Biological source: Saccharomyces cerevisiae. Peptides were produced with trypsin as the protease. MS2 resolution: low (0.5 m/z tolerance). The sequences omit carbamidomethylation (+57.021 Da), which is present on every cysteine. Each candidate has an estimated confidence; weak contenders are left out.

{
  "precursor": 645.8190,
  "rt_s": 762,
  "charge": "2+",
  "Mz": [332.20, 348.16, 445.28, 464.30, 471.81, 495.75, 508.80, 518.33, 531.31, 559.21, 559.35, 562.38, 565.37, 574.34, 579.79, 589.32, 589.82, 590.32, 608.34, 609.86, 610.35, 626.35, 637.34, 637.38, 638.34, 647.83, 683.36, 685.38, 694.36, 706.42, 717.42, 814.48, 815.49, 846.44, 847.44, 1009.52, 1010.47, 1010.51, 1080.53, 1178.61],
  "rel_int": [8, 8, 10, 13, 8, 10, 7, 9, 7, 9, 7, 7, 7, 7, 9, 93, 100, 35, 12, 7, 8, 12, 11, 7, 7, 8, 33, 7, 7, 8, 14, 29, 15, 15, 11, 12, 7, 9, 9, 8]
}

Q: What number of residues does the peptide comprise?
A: Length: 12 residues.

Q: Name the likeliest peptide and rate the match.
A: IPAYYGYGGTTK (0.99)

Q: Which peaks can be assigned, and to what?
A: {"y6": 626.35, "y7": 683.36, "y8": 846.44, "y9": 1009.52, "y10": 1080.53, "y11++": 589.32, "b4": 445.28, "b5": 608.34, "y3-NH3": 332.20, "y9 M+1": 1010.47}

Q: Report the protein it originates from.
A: Probable circularly permuted 1,3-beta-glucanase YJL171C (TOH1, P46992), residues 193 to 204.

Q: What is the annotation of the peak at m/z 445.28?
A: The identity of the m/z 445.28 peak is b4: the first 4 residues (IPAY), charge 1+.